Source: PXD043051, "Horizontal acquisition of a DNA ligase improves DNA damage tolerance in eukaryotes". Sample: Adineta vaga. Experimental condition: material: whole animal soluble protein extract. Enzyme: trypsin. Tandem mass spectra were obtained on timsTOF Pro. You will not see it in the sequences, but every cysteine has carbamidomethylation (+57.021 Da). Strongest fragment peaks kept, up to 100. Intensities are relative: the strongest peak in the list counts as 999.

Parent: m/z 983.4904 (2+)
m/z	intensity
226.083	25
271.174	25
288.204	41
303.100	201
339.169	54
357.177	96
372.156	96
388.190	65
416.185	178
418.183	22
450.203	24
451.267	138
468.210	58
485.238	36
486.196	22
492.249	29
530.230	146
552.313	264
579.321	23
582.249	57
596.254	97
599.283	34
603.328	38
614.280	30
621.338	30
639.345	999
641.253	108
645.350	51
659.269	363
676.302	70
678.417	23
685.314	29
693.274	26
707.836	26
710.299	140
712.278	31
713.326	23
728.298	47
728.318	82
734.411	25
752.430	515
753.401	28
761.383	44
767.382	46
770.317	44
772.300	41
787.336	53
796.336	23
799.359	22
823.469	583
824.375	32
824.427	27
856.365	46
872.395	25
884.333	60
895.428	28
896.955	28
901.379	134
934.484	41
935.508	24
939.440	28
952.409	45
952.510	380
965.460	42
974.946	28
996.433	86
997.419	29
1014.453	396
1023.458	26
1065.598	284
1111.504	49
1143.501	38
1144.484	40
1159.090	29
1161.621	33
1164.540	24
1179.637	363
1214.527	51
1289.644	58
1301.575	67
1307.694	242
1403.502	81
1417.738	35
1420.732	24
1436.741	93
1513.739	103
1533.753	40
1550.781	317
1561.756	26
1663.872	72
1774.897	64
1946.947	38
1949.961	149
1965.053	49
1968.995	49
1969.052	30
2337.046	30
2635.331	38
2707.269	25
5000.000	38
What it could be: {"(ac)-MEINEQNLEALSTYLR": "high"}
PTMs: acetylation on the N-terminus
Formula: C84H136N22O30S
Calculated monoisotopic mass: 1964.9513 Da
Order taken from the database: L15-R16
Identified fragments:
y2 288.204
y3 451.267
y4 552.313
y5 639.345
y6 752.430
y7 823.469
y8 952.510
y9 1065.598
y10 1179.637
y11 1307.694
y12 1436.741
y13 1550.781
y14 1663.872
y15²⁺ 896.955
b2 303.100
b3 416.185
b4 530.230
b5 659.269
b6 787.336
b7 901.379
b8 1014.453
b9 1143.501
b10 1214.527
y2-NH3 271.174
y5-H2O 621.338
y6-H2O 734.411
y10-H2O 1161.621
y11-H2O²⁺ 645.350
y13-NH3 1533.753
y13-NH3²⁺ 767.382
y15-H2O 1774.897
b5-H2O 641.253
b8-H2O 996.433
b8-NH3 997.419
a3 388.190
int. EIN-H2O 339.169
int. EIN 357.177
int. INEQ 485.238
int. NEQN 486.196